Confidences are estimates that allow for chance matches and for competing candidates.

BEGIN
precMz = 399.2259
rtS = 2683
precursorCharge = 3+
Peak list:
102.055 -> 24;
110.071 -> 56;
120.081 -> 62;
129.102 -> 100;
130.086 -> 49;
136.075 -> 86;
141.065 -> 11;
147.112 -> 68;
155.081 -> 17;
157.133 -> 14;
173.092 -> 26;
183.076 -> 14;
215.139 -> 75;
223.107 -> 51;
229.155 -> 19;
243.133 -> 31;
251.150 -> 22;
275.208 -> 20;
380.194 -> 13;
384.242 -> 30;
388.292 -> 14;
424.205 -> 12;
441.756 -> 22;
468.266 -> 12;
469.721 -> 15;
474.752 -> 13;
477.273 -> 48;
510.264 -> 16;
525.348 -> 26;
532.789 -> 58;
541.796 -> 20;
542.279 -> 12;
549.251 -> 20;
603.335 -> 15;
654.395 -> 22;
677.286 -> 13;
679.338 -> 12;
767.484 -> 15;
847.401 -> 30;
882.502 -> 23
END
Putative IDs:
1. IEADLEHLKK, 99%
Molecular formula: C53H90N14O17 | Theoretical neutral mass: 1194.6608 Da | Precursor mass error: -4.1 ppm | Intensity explained: 63% | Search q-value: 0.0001 | Taxon: Homo sapiens | Precursor neutral mass: 1194.656 Da
Ions assigned: Imm-E at 102.055 | Imm-H at 110.071 | y1-H2O at 129.102 | y1-NH3 at 130.086 | y1 at 147.112 | a2 at 215.139 | b2 at 243.133 | int(HL) at 251.150 | y2 at 275.208 | int(LEH) at 380.194 | y6^2 at 384.242 | y3 at 388.292 | y7^2 at 441.756 | y8-H2O^2 at 468.266 | y8^2 at 477.273 | y4 at 525.348 | y9-H2O^2 at 532.789 | y9^2 at 541.796 | b5 at 542.279 | y5 at 654.395 | y6 at 767.484 | y7 at 882.502

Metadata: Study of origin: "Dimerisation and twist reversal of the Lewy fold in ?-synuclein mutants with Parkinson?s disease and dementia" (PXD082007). Taxonomy: Homo sapiens. Experimental condition: material: brain; extract: sarkosyl-insoluble fraction; method: label-free LC-MS/MS, Q Exactive Plus. Proteolytic enzyme: trypsin. Precursors were fragmented using HCD.